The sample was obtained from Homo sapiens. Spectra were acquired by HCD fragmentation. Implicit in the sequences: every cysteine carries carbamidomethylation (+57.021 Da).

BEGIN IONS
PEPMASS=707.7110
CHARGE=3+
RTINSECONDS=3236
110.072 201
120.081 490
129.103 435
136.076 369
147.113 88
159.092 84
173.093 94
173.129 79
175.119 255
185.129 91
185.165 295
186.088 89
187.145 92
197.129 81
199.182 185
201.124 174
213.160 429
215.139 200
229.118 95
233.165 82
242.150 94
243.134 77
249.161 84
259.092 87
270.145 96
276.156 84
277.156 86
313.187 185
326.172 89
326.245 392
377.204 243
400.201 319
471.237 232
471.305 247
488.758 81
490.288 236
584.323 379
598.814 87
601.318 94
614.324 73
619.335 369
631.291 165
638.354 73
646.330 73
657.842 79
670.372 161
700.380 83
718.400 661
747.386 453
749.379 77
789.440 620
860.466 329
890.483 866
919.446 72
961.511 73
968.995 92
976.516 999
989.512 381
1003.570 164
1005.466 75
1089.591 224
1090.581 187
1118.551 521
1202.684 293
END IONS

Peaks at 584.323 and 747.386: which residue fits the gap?
They sit 163.063 apart, and that matches tyrosine (Y) (residue mass 163.063).

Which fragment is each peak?
110.07 = imm. H | 129.10 = y1-H2O | 136.08 = imm. Y | 147.11 = y1 | 173.09 = internal TA | 185.13 = internal AI | 187.15 = internal LT-CO | 197.13 = internal LT-H2O | 201.12 = internal VE-CO | 215.14 = internal LT | 229.12 = internal VE | 243.13 = internal LE | 249.16 = internal IY-CO | 259.09 = internal EE | 276.16 = y2 | 277.16 = internal IY | 377.20 = y3 | 400.20 = b3 | 471.24 = b4 | 490.29 = y4 | 584.32 = b5 | 601.32 = y5-H2O | 619.34 = y5 | 657.84 = b11-H2O++ | 700.38 = y6-H2O | 718.40 = y6 | 747.39 = b6 | 789.44 = y7 | 860.47 = b7 | 890.48 = y8 | 961.51 = a8 | 989.51 = b8 | 1003.57 = y9 | 1118.55 = b9

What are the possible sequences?
VYHAIYLEELTAVELTEK - very high, 99%

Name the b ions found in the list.
b3, b4, b5, b6, b7, b8 and b9.

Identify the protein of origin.
Alpha-globin transcription factor CP2 (TFCP2, Q12800), residues 426 to 443.